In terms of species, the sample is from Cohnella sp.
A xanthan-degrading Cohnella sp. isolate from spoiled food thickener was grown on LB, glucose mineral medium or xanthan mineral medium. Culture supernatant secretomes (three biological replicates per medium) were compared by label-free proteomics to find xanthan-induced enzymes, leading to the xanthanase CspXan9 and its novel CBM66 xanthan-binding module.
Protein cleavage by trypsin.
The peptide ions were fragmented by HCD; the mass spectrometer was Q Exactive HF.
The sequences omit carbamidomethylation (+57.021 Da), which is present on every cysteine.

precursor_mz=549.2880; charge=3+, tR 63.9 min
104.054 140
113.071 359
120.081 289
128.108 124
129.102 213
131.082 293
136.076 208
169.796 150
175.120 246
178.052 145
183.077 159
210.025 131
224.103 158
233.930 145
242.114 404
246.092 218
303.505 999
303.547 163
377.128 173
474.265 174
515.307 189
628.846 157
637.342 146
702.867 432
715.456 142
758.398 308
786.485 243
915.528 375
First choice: (ac)-AQMNMIEAIKDALR [0.99]
Mods: acetylation on the N-terminus | Calculated mass: 1644.8327 Da | Mass error: +5.7 ppm | Intensity explained: 46% | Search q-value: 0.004 | Neutral mass: 1644.842 Da
What each peak is:
104.054	Imm-M
175.120	y_1
224.103	b_2-H2O
242.114	b_2
246.092	int MN
474.265	y_4
628.846	y_11-NH3++
637.342	y_11++
702.867	y_12++
715.456	y_6
758.398	y_13-NH3++
786.485	y_7
915.528	y_8